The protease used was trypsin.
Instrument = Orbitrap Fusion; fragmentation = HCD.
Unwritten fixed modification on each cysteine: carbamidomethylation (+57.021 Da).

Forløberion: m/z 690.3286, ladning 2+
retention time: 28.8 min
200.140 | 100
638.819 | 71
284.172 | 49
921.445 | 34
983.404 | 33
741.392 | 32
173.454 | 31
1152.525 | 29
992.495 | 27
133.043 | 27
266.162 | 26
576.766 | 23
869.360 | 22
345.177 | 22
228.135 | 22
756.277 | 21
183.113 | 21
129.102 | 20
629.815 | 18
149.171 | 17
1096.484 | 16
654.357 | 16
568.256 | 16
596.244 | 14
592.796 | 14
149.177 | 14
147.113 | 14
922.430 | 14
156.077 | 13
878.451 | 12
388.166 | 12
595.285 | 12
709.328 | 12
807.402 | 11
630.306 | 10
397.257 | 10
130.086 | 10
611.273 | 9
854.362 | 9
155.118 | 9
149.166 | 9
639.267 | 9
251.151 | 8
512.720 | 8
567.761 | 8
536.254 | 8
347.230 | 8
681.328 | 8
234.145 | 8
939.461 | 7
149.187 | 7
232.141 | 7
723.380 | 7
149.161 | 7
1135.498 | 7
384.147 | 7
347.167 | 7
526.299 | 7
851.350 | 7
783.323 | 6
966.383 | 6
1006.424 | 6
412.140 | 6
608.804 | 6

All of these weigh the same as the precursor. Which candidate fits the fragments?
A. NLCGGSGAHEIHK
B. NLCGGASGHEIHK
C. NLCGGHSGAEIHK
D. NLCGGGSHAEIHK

C, namely NLCGGHSGAEIHK.

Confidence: secure, 99%
Interpreted peaks:
147.11 y1
284.17 y2
397.26 y3
526.30 y4
654.36 y6
741.39 y7
878.45 y8
992.50 y10
1152.53 y11
576.77 y11^2+
228.14 b2
388.17 b3
639.27 b6
783.32 b8
854.36 b9
983.40 b10
1096.48 b11
129.10 y1-18
130.09 y1-17
266.16 y2-18
723.38 y7-18
1135.50 y11-17
567.76 y11-18^2+
568.26 y11-17^2+
966.38 b10-17
200.14 a2
611.27 a6
681.33 precursor-18^2+
251.15 int(IH)
412.14 int(CGGH)
133.04 imm C(cam)